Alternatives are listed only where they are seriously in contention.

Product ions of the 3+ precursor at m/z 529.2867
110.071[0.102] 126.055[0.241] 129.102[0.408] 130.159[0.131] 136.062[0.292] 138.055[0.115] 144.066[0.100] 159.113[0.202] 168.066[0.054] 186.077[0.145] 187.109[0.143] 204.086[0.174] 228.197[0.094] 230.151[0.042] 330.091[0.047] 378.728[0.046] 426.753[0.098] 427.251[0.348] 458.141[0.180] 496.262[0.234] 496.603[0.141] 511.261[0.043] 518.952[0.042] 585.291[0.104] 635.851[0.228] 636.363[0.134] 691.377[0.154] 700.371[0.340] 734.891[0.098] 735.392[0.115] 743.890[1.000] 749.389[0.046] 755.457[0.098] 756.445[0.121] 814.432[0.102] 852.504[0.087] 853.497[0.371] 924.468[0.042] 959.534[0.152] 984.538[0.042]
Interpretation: VSEGTKAVTKYTSSK
Certainty: 0.90
Not ruled out: nothing close
Modified residues: none | Calculated monoisotopic mass: 1584.8359 Da | Intensity explained: 48% | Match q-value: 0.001 | Neutral mass: 1584.838 Da | Order taken from the database: G4-K6, A7-V8, T9-K10, Y11-K15
Interpreted peaks:
129.10 y1-H2O
159.11 a2
187.11 b2
496.26 y14³⁺
585.29 y5
635.85 y12²⁺
691.38 y13-H2O²⁺
700.37 y13²⁺
734.89 y14-H2O²⁺
735.39 y14-NH3²⁺
743.89 y14²⁺
814.43 y7
984.54 y9

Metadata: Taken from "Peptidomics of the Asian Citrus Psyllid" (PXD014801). Organism: Diaphorina citri. A protease was not used on the sample before the peptides were measured. The instrument used was Orbitrap Fusion Lumos.